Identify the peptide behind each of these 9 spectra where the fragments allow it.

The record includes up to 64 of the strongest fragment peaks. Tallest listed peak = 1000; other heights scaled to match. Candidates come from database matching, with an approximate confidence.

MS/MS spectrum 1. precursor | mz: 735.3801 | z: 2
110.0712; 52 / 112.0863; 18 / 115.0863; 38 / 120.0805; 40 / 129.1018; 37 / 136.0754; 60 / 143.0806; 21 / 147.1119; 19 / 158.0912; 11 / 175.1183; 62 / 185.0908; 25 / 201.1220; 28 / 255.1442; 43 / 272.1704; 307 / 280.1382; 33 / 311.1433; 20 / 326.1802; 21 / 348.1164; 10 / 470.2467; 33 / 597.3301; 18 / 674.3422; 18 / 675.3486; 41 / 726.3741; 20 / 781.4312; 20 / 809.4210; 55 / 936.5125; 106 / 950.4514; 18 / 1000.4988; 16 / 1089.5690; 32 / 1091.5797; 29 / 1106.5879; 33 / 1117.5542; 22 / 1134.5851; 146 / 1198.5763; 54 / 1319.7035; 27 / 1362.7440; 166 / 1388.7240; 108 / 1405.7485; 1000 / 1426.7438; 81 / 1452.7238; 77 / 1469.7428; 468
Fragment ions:
* 1469.7428 = precursor
* 272.1704 = y2
* 1134.5851 = b10-CH4SO
* 936.5125 = y8-CH4SO
* 175.1183 = y1
* 809.4210 = b7
* 1198.5763 = b10
* 255.1442 = y2-NH3
* 115.0863 = a1
* 470.2467 = b4
* 143.0806 = b1
* 781.4312 = a7
* 726.3741 = precursor-H2O 2+
* 597.3301 = y5-CH4SO
* 112.0863 = Imm-R-NH3
* 1000.4988 = y8
* 158.0912 = y1-NH3
Call: [Carbamyl]-VNGRPLEM[Oxidation]IEPR
Probability correct: 40%

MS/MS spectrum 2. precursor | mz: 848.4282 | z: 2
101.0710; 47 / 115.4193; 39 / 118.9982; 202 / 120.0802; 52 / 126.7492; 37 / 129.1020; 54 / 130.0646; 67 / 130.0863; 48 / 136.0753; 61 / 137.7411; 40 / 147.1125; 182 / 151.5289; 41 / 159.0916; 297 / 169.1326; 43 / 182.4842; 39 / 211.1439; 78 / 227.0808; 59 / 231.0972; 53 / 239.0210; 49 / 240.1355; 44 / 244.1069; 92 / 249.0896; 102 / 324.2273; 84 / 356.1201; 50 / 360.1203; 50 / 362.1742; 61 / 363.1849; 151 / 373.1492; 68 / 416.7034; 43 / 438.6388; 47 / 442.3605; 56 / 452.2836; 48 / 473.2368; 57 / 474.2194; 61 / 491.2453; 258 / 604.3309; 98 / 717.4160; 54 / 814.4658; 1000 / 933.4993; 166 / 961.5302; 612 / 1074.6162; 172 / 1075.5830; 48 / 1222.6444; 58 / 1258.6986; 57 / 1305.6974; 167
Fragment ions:
* 814.4658 = y7
* 961.5302 = y8
* 159.0916 = Imm-W
* 491.2453 = y4
* 147.1125 = y1
* 1074.6162 = y9
* 363.1849 = y3
* 249.0896 = internal TM[Oxidation]
* 604.3309 = y5
* 244.1069 = b2
* 324.2273 = internal PLI
* 211.1439 = internal PL
* 373.1492 = b3
* 474.2194 = y4-NH3
* 362.1742 = internal TM[Oxidation]I
* 473.2368 = y4-H2O
* 1258.6986 = y11-CH4SO
* 717.4160 = y6
* 129.1020 = y1-H2O
* 231.0972 = internal ET
* 120.0802 = Imm-F
* 452.2836 = internal PLIQ
* 130.0863 = y1-NH3
* 101.0710 = Imm-Q
Call: WGETM[Oxidation]IFPLIQSEK at M+1
Probability correct: 99%
Theoretical neutral mass: 1693.8385 Da
Matched intensity: 73%
Backbone bonds with an ion: 10 of 13
Protein: Tandem C2 domains nuclear protein (TC2N, Q8N9U0)
Order not shown by the fragments: W1-G2, T4-M5, S12-E13

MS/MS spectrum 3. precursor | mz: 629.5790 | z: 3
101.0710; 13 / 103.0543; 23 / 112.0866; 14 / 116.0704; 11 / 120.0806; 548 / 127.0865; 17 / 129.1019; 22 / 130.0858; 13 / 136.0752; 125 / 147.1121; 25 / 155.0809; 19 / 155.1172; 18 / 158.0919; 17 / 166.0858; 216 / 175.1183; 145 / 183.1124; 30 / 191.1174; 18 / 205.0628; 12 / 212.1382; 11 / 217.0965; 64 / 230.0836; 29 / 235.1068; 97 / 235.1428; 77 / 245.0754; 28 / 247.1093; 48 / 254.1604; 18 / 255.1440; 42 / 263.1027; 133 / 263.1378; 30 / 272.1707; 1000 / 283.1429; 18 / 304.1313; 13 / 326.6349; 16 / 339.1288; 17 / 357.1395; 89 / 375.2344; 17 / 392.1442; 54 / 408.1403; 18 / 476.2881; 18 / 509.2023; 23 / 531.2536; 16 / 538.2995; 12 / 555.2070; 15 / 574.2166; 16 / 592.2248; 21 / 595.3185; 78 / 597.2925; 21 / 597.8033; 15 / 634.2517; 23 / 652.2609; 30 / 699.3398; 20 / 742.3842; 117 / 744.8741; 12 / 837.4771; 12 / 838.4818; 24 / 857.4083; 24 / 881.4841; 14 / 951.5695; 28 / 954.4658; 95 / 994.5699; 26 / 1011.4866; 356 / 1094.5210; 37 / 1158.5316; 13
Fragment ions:
* 272.1707 = y2
* 120.0806 = Imm-F
* 175.1183 = y1
* 263.1027 = b2
* 136.0752 = Imm-Y
* 235.1068 = a2
* 392.1442 = b3
* 255.1440 = y2-NH3
* 652.2609 = y6
* 245.0754 = internal DE
* 634.2517 = y6-H2O
* 155.0809 = internal PG
* 254.1604 = y2-H2O
* 408.1403 = internal DEY
* 127.0865 = internal PG-CO
* 158.0919 = y1-NH3
* 326.6349 = y6 2+
* 555.2070 = b4
* 112.0866 = Imm-R-NH3
* 101.0710 = Imm-Q
Call: FDEYFSQSC[Carbamidomethyl]APGSDPR, carrying an aluminium ion in place of three protons (+23.958 Da) at an undetermined site
Probability correct: 40%

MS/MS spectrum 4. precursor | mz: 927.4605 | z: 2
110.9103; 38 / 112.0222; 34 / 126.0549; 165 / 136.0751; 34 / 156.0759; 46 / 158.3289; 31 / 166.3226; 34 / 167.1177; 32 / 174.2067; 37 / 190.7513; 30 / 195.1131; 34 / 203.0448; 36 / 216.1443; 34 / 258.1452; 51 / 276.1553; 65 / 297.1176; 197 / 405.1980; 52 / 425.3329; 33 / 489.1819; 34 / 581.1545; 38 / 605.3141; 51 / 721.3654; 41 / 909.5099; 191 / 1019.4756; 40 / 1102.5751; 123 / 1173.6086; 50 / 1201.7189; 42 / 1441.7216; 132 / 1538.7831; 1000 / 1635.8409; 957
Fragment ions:
* 1538.7831 = y15
* 1635.8409 = y16
* 1441.7216 = y14
* 1102.5751 = y10
* 276.1553 = y2
* 405.1980 = y3
* 258.1452 = y2-H2O
* 605.3141 = y5
* 1173.6086 = y11
* 721.3654 = y14 2+
* 195.1131 = internal PP
* 167.1177 = internal PP-CO
Call: MSPPPGNAGPVIMSIEEK
Probability correct: 90%
Theoretical neutral mass: 1852.9063 Da
Matched intensity: 70%
Backbone bonds with an ion: 8 of 17
Order not shown by the fragments: M1-S2, P5-N7, G9-M13, S14-I15, E17-K18

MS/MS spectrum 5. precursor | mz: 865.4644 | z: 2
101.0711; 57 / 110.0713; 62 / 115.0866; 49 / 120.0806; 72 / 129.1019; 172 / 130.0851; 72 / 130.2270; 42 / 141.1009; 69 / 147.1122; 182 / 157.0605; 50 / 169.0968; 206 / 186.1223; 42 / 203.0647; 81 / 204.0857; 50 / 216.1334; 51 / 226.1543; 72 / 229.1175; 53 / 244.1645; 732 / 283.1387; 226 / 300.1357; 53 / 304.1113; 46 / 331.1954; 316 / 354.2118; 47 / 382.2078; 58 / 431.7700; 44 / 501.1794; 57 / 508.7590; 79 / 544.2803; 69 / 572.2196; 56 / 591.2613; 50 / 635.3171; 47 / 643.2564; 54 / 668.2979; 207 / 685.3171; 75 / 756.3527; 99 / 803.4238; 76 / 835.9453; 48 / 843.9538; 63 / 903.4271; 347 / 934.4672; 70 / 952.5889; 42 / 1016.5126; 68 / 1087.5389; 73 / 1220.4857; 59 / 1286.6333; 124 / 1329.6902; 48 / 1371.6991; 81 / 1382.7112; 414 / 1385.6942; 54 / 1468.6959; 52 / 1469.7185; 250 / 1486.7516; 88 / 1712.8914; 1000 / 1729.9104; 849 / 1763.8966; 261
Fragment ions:
* 1729.9104 = precursor
* 244.1645 = y2
* 1382.7112 = b12-NH3
* 903.4271 = b7
* 331.1954 = y3
* 1469.7185 = b13-NH3
* 668.2979 = b5-NH3
* 147.1122 = y1
* 129.1019 = y1-H2O
* 1286.6333 = b11
* 756.3527 = b6
* 1486.7516 = b13
* 508.7590 = b8 2+
* 685.3171 = b5
* 1087.5389 = b9
* 130.0851 = y1-NH3
* 226.1543 = y2-H2O
* 120.0806 = Imm-F
* 544.2803 = b9 2+
* 1016.5126 = b8
* 101.0711 = Imm-Q
* 229.1175 = internal LD
* 635.3171 = b11-NH3 2+
Call: [Carbamyl]-RQELDAFLAQALSPK
Probability correct: 55%

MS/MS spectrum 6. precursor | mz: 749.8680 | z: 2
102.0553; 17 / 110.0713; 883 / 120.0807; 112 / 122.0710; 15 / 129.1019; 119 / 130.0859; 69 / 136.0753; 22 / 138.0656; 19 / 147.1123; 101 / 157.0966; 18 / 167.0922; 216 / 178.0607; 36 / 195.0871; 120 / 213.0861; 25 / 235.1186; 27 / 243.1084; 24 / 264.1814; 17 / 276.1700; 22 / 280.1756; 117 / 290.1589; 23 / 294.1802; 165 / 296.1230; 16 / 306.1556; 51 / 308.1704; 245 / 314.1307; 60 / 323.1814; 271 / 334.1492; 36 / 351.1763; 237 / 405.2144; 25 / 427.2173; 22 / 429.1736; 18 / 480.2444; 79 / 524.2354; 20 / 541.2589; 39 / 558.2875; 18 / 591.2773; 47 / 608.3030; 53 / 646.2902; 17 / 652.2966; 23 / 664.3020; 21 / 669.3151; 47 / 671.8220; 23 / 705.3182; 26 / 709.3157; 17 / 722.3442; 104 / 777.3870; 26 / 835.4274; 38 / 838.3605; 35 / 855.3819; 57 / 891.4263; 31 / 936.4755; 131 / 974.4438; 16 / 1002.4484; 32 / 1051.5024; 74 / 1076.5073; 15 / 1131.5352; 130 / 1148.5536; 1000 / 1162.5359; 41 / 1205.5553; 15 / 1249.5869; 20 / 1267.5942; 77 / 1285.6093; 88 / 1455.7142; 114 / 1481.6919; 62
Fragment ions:
* 1148.5536 = y10
* 110.0713 = Imm-H
* 323.1814 = a3
* 351.1763 = b3
* 167.0922 = internal GH-CO
* 294.1802 = y2
* 936.4755 = y8
* 1131.5352 = y10-NH3
* 195.0871 = internal GH
* 129.1019 = a1
* 120.0807 = Imm-F
* 722.3442 = y6
* 147.1123 = y1
* 1285.6093 = y11
* 480.2444 = y4
* 1267.5942 = y11-H2O
* 1051.5024 = y9
* 130.0859 = y1-NH3
* 314.1307 = internal PDT
* 608.3030 = y5
* 591.2773 = y5-NH3
* 669.3151 = internal PDTLNQ
* 541.2589 = internal PDTLN
* 835.4274 = y7
* 891.4263 = b8
* 235.1186 = internal HP
* 777.3870 = b7
* 705.3182 = y6-NH3
* 213.0861 = internal PD
* 405.2144 = y3-H2O
* 243.1084 = internal NQ
* 671.8220 = y12 2+
* 427.2173 = internal PDTL
* 276.1700 = y2-H2O
* 664.3020 = b6
* 429.1736 = internal NQGE
* 157.0966 = b1
* 102.0553 = Imm-E
* 646.2902 = b6-H2O
* 296.1230 = internal PDT-H2O
* 1205.5553 = b11
* 1076.5073 = b10
Call: [Carbamyl]-LGHPDTLNQGEFK
Probability correct: 90%
Theoretical neutral mass: 1497.7212 Da
Matched intensity: 82%
Backbone bonds with an ion: 12 of 12
Protein: Protein S100-A9 (S100A9, P06702)
Order not shown by the fragments: none

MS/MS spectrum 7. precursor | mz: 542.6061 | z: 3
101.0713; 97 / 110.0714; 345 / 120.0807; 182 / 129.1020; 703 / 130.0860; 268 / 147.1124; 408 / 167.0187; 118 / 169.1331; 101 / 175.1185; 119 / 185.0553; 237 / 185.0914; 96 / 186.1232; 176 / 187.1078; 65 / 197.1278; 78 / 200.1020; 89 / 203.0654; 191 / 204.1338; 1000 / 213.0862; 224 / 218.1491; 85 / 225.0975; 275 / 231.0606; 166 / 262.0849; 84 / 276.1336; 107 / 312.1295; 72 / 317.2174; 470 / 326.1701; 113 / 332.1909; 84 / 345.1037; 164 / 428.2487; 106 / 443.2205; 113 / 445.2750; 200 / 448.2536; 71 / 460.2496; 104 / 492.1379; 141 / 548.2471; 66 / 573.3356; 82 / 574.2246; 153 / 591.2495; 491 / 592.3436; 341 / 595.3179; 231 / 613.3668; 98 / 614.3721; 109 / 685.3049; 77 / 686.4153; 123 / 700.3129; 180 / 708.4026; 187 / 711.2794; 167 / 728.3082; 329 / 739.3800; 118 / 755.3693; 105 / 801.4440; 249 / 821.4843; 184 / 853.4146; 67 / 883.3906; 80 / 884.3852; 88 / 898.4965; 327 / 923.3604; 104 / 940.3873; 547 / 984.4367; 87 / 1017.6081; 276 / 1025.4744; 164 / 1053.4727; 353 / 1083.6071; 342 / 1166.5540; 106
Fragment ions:
* 129.1020 = y1-H2O
* 940.3873 = b7
* 591.2495 = b4
* 147.1124 = y1
* 1053.4727 = b8
* 110.0714 = Imm-H
* 728.3082 = b5
* 898.4965 = y8
* 130.0860 = y1-NH3
* 801.4440 = y7
* 120.0807 = Imm-F
* 700.3129 = a5
* 711.2794 = b5-NH3
* 1025.4744 = a8
* 574.2246 = b4-NH3
* 686.4153 = y6
* 443.2205 = y4-NH3
* 326.1701 = internal PDL
* 1166.5540 = b9
* 923.3604 = b7-NH3
* 460.2496 = y4
* 101.0713 = Imm-Q
* 218.1491 = y2
* 332.1909 = y3
* 573.3356 = y5
Call: [Carbamyl]-FREDHPDLIQNAK
Probability correct: 90%
Theoretical neutral mass: 1624.7958 Da
Matched intensity: 46%
Backbone bonds with an ion: 9 of 12
Protein: Nucleolar transcription factor 1 (UBTF, P17480)
Order not shown by the fragments: F1-D4

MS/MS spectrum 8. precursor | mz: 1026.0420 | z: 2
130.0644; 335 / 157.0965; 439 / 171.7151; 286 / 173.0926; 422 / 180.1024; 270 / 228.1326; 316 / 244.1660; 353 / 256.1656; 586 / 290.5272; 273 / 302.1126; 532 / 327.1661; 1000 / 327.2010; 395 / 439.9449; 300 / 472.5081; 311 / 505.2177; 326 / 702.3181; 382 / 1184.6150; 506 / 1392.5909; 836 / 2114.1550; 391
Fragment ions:
* 256.1656 = b2
* 1184.6150 = y10
* 157.0965 = b1
* 327.2010 = b3
* 702.3181 = y6
* 244.1660 = y2
* 228.1326 = internal VAG
Call: [Carbamyl]-LVAGQQQVLQQLAEEEPK
Probability correct: 40%

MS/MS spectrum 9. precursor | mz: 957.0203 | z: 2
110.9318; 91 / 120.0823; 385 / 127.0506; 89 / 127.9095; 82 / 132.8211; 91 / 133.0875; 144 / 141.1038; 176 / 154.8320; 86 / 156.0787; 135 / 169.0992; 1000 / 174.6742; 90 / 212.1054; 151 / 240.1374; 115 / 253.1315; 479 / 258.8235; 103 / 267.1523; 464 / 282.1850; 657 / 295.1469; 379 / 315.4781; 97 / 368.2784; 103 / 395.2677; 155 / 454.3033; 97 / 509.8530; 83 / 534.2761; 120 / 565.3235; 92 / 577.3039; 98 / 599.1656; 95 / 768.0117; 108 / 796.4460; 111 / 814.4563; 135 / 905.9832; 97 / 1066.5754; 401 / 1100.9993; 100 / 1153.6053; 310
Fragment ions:
* 169.0992 = internal AP
* 282.1850 = internal PAI
* 253.1315 = y2
* 267.1523 = a2
* 1066.5754 = y9
* 120.0823 = Imm-F
* 295.1469 = b2
* 1153.6053 = y10
* 141.1038 = internal AP-CO
* 395.2677 = internal PAIL
* 212.1054 = internal PN
* 156.0787 = y1
* 534.2761 = b5
* 240.1374 = internal APA
* 577.3039 = y10 2+
Call: FFAPAILSPNLFQLTPH
Probability correct: 85%
Theoretical neutral mass: 1912.0247 Da
Matched intensity: 73%
Backbone bonds with an ion: 6 of 16
Protein: Ras GTPase-activating protein 3 (RASA3, Q14644)
Order not shown by the fragments: A3-A5, P9-T15

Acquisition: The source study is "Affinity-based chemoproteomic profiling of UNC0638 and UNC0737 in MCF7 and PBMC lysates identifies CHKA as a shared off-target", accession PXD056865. The sample was obtained from Homo sapiens. The sample was digested using trypsin. Instrument of acquisition: Q Exactive. Where isotope peaks gave a fragment's charge, it was converted to its singly charged m/z.